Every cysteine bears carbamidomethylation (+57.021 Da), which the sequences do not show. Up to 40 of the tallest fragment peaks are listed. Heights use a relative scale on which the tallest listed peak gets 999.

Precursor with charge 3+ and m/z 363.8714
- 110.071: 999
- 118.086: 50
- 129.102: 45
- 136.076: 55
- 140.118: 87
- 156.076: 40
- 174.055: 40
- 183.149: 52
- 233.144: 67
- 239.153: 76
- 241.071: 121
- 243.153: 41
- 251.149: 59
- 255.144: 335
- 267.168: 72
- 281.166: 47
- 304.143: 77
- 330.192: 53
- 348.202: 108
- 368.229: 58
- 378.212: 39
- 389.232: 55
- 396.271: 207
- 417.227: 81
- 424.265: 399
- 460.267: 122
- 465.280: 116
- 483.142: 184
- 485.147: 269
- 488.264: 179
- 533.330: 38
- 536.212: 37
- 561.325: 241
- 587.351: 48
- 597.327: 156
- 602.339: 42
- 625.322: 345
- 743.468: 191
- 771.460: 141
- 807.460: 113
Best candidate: RM(+15.99)LAHPLHV (confidence 0.99)
Molecular formula: C48H80N16O11S | Monoisotopic mass: 1088.5913 Da | Intensity explained: 66% | Bond coverage: 7 of 8 | Protein: Mitochondrial carrier homolog 1 (MTCH1, Q9NZJ7) | Location: 209-217 | Order not shown by the fragments: R1-M2
Ions assigned: 110.071 H immonium; 118.086 y_1; 233.144 y_4(2+); 251.149 internal-LH; 255.144 y_2; 304.143 b_2; 348.202 internal-HPL; 368.229 y_3; 389.232 a_3; 417.227 b_3; 424.265 b_4-CH4SO; 460.267 a_4; 465.280 y_4; 488.264 b_4; 561.325 b_5-CH4SO; 597.327 a_5; 602.339 y_5; 625.322 b_5; 771.460 b_7-CH4SO

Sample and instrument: Experimental condition: organism: Homo sapiens infected with Mycobacterium bovis BCG; strain: THP-1; material: macrophage-like cells (PMA-differentiated); treatment: infection with BCG-GFP; extract: HLA class I-bound peptides (W6/32 immunoprecipitation); fraction: pooled odd HPLC fractions. The peptides were measured without protease digestion. Instrument | Orbitrap Fusion Lumos.